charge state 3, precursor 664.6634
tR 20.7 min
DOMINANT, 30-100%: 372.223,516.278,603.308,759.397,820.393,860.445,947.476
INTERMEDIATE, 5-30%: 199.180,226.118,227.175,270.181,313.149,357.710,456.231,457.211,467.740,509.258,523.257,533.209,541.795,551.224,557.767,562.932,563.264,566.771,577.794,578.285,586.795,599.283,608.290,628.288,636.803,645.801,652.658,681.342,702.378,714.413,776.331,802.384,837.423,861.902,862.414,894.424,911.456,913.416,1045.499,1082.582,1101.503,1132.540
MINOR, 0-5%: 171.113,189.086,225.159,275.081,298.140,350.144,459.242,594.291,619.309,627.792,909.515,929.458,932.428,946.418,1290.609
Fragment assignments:
372.223: y_4
516.278: y_6 +GS
603.308: y_7 +S
702.378: y_8 +V
759.397: y_9 +G
860.445: y_10 +T
947.476: y_11 +S
586.795: y_13 2+ +PQ
861.902: y_19 2+
171.113: b_2 +LG
270.181: b_3 +V
619.309: b_6 +PHD
820.393: b_9 +GGS
1045.499: b_11 +PQ
523.257: b_11 2+
1132.540: b_12 +S
566.771: b_12 2+
1290.609: b_14 +TG
645.801: b_14 2+
929.458: y_11-H2O
577.794: y_13-H2O 2+
578.285: y_13-NH3 2+
802.384: b_9-H2O
557.767: b_12-H2O 2+
608.290: b_13-H2O 2+
636.803: b_14-H2O 2+
189.086: internal ST
226.118: internal PQ
313.149: internal SPQ
350.144: internal PHD
Sequence: LGVPHDGGSPQSTGVSGSPGAK
Match confidence: 99%
Modifications: none; Elemental formula: C83H134N26O31; Mass error: -1.2 ppm; Share of listed intensity explained: 72%; Bond coverage: 11 of 21; Precursor neutral mass: 1990.968 Da

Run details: Conditions of this sample: organism: Tityus metuendus; material: crude soluble venom; extract: multi-enzymatic limited digestion (trypsin, Glu-C, chymotrypsin); method: nanoLC-MS/MS, Q Exactive Plus, positive mode, DDA Top12. The spectra were recorded with HCD fragmentation.